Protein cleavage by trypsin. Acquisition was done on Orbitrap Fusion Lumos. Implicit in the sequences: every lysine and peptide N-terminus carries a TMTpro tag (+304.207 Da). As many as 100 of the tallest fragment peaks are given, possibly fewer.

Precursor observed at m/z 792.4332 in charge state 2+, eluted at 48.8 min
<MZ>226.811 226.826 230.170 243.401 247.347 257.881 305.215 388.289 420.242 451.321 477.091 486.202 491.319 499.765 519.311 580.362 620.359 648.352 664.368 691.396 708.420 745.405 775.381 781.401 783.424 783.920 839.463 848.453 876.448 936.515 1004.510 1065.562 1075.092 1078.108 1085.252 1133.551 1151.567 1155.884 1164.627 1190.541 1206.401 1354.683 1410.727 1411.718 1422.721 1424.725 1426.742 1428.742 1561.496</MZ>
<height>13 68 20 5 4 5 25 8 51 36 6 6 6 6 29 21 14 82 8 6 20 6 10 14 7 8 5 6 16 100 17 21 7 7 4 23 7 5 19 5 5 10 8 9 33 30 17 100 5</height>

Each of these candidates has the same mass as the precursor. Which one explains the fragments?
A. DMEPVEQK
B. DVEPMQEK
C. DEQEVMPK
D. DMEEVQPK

Select B (DVEPMQEK). Matched fragment ions of the b and y series: 6 for A, 14 for B, 4 for C and 4 for D.

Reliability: 0.99
Peak identities: 305.22 -> cleaved tag; 420.24 -> b1; 451.32 -> y1; 486.20 -> int EPMQ; 491.32 -> a2; 519.31 -> b2; 580.36 -> y2; 620.36 -> a3; 648.35 -> b3; 691.40 -> y3-17; 708.42 -> y3; 745.41 -> b4; 783.42 -> prec-18^2+; 783.92 -> prec-17^2+; 839.46 -> y4; 848.45 -> a5; 876.45 -> b5; 936.52 -> y5; 1004.51 -> b6; 1065.56 -> y6; 1133.55 -> b7; 1164.63 -> y7